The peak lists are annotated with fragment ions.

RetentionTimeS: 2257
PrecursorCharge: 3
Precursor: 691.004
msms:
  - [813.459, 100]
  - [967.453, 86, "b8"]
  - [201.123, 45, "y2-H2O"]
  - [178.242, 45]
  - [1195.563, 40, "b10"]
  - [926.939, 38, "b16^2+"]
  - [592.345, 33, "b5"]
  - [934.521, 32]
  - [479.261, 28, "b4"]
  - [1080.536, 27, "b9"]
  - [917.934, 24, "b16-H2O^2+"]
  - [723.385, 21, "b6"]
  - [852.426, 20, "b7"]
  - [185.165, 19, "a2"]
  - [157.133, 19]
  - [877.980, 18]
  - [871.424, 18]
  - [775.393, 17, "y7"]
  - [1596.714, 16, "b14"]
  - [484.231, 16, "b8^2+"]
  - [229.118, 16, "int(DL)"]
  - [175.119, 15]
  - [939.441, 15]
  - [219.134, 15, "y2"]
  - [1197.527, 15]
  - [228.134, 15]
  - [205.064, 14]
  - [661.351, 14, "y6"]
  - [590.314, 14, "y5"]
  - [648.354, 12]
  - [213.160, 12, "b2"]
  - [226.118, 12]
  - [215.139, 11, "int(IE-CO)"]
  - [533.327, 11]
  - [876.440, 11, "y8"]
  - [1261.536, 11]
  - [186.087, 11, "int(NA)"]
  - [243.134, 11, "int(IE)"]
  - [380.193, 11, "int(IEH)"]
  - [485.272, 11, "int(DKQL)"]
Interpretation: VIEHIMEDLDTNADKQLS
Assignment confidence: 99%
Matched intensity: 62%
Bond coverage: 13 of 17
Organism: Homo sapiens
Measured neutral mass: 2069.990 Da
Termini: one end was not made by the enzyme
Residues the ladder does not order: V1-I2, E3-H4, K15-Q16, L17-S18

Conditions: The specimen is from Homo sapiens. Recorded for this sample: material: post mortem brain cortex. Cleavage enzyme: trypsin. Instrument used: Orbitrap Fusion Lumos. Fragmentation used: HCD.